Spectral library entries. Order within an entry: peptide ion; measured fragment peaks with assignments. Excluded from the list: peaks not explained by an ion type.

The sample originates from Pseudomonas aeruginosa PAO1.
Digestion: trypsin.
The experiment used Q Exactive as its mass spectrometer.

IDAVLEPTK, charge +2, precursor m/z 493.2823
171.114	5	AV internal
199.107	6	PT internal
201.123	26	a2
229.118	41	b2
248.160	9	y2
286.139	12	DAV internal
300.155	26	b3
345.213	100	y3
456.249	11	y4-H2O
474.255	7	y4
587.339	29	y5
686.411	10	y6
757.441	23	y7
872.471	27	y8
Confidence: confident

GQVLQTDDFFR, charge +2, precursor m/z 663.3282
169.061	35	b2-NH3
175.118	16	y1
186.087	100	b2
213.160	3	VL internal
242.148	3	LQ internal
268.128	3	b3-NH3
285.155	30	b3
469.257	23	y3
584.281	22	y4
800.351	32	y6
910.402	6	y7-H2O
911.396	14	y7-NH3
928.411	29	y7
1041.499	44	y8
1140.580	21	y9
Confidence: confident

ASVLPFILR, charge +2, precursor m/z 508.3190
159.076	3	b2
175.119	21	y1
187.107	4	SV internal
217.133	3	PF-CO internal
240.133	58	b3-H2O
245.128	7	PF internal
258.145	15	b3
323.207	16	y5++
358.211	15	LPF internal
401.284	4	y3
548.352	4	y4
645.405	100	y5
758.482	21	y6
Confidence: confident

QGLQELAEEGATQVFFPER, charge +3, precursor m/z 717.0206
155.082	6	AT-H2O internal
157.133	31	LA-CO internal
173.092	5	AT internal
175.119	47	y1
185.128	14	LA internal
187.071	6	EG internal
201.087	10	AE internal
212.103	8	TQ-H2O internal
227.102	9	PE internal
230.113	28	TQ internal
242.149	7	LQ internal
258.108	13	QE internal
259.093	10	EE internal
299.172	11	b3
371.190	31	LQE internal
384.190	26	y3-NH3
401.215	53	y3
539.247	26	b5-NH3
548.283	45	y4
556.276	11	b5
652.332	55	b6-NH3
695.348	100	y5
722.379	10	b7-H2O
794.418	53	y6
869.440	10	b8
922.475	11	y7
1023.525	10	y8
Confidence: confident

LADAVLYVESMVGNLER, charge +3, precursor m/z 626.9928
157.133	6	a2
175.118	25	y1
201.122	6	VE-CO internal
229.119	6	VE internal
286.139	12	DAV internal
300.156	9	b3
371.190	9	b4
470.260	11	b5
583.349	11	b6
588.311	100	y5
687.381	57	y6
818.406	25	y7
905.450	40	y8
1034.491	28	y9
Confidence: confident